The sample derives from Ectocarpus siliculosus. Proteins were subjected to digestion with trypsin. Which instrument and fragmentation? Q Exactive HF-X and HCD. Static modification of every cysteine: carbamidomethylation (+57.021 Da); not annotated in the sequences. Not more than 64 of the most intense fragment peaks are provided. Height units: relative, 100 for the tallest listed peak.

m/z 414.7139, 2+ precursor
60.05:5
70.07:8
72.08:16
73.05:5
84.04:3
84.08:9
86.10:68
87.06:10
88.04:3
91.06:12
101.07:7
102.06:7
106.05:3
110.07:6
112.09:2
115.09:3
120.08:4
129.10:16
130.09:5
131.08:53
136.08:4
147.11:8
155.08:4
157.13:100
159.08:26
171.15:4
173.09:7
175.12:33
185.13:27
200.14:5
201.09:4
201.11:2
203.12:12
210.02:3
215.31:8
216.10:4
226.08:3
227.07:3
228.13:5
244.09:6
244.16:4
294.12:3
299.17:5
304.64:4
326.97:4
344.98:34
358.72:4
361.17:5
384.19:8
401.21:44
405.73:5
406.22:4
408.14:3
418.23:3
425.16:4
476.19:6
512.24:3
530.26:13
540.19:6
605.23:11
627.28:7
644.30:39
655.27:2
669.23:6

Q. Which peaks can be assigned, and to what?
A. 175.12 y1 +R | 401.21 y3 +PE | 530.26 y4 +E | 644.30 y5 +N | 185.13 b2 +AL | 299.17 b3 +N | 384.19 y3-NH3 | 512.24 y4-H2O | 627.28 y5-NH3 | 157.13 a2 | 200.14 LN-CO internal | 216.10 NE-CO internal | 226.08 NE-H2O internal | 228.13 LN internal | 244.09 NE internal | 70.07 imm. P | 84.04 imm. E-H2O | 86.10 imm. L/I | 87.06 imm. N | 102.06 imm. E | 112.09 imm. R-NH3

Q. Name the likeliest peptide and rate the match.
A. ALNEPER
Assignment confidence: very likely, 90%

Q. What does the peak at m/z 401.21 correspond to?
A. The ion observed at m/z 401.21 is y3. It represents the last 3 residues (PER), charge 1+.

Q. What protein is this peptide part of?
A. 60S ribosomal protein L12 (Esi_0194_0014, D7FPM0), residues 84 to 90.